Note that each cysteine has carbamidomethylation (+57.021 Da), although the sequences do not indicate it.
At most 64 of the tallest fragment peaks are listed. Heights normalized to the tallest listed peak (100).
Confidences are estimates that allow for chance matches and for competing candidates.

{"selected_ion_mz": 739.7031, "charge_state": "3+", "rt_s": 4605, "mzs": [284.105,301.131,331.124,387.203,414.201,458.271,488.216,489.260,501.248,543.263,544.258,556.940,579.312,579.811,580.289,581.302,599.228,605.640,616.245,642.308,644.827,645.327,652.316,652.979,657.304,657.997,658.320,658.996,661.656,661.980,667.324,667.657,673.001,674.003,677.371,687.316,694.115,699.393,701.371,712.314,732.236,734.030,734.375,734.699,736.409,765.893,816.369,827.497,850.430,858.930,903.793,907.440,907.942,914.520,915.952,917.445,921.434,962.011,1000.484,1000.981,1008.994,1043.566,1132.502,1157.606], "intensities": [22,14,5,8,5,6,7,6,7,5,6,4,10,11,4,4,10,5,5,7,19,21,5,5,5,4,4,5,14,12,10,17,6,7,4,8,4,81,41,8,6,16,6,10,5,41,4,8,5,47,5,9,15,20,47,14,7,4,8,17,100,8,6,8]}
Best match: TVWNWELMNESKPIWQR (prob. 99%)
Modifications: none
Molecular formula: C102H149N27O27S
Calculated mass: 2216.0837 Da
Bond coverage: 12 of 16
Order taken from the database: T1-V2, P13-I14, W15-R17
Identified fragments:
  301.131 WN internal
  331.124 NES internal
  387.203 b3
  488.216 ELMN internal
  489.260 y3
  501.248 b4
  579.312 y9++
  579.811 y9++ 13C
  644.827 y10++
  645.327 y10++ 13C
  673.001 y15+++
  699.393 y5
  701.371 y11++
  734.030 precursor-NH3+++
  765.893 y12++
  816.369 b6
  827.497 y6
  858.930 y13++
  907.440 y14-NH3++
  907.942 y14-NH3++ 13C
  914.520 y7
  915.952 y14++
  1000.484 y15-NH3++
  1000.981 y15-NH3++ 13C
  1008.994 y15++
  1043.566 y8
  1157.606 y9

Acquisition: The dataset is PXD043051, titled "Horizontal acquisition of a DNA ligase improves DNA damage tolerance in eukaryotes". Derived from Adineta vaga. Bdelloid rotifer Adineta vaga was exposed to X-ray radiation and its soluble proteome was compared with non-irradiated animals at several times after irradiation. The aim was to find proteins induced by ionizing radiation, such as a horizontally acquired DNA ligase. Experimental condition: material: whole animal soluble protein extract. Digested with trypsin. The measurements were made on timsTOF Pro.